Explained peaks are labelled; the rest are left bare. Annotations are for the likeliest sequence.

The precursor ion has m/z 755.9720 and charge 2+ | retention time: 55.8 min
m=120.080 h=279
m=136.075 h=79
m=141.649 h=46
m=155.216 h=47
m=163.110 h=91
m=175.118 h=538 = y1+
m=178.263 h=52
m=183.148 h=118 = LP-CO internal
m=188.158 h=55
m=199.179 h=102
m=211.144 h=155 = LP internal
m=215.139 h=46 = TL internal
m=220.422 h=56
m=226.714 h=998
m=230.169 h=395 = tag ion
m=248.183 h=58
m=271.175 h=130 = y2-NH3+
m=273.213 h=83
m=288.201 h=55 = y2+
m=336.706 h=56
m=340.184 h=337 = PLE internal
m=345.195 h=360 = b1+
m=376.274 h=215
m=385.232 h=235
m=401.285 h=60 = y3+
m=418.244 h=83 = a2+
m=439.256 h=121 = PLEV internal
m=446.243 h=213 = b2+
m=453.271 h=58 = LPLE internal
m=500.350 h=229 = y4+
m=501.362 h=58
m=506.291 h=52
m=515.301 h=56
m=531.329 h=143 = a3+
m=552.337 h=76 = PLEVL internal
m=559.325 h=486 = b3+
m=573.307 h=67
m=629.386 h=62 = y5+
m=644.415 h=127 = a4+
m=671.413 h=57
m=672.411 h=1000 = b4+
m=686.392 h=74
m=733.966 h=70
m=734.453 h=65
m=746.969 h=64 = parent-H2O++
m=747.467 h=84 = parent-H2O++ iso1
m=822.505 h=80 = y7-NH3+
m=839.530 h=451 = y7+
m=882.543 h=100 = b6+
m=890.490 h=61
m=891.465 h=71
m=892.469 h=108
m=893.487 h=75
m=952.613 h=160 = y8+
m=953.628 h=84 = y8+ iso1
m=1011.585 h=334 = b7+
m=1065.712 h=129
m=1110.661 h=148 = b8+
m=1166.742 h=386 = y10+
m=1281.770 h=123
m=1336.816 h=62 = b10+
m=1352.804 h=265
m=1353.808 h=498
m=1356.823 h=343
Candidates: {"(tmt)-DTLLPLEVLLR": "near certain"}
Chemical formula: C67[13C]4H124N15[15N]O19; Monoisotopic mass: 1509.9333 Da; Explained intensity: 59%; Cleavages seen: 9 of 10

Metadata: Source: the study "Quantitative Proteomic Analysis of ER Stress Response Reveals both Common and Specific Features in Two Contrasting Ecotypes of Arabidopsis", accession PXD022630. Sample organism: Arabidopsis thaliana. Experimental condition: material: whole seedlings. The digesting enzyme was trypsin. The mass spectrometer used was Q Exactive, with HCD as the fragmentation method.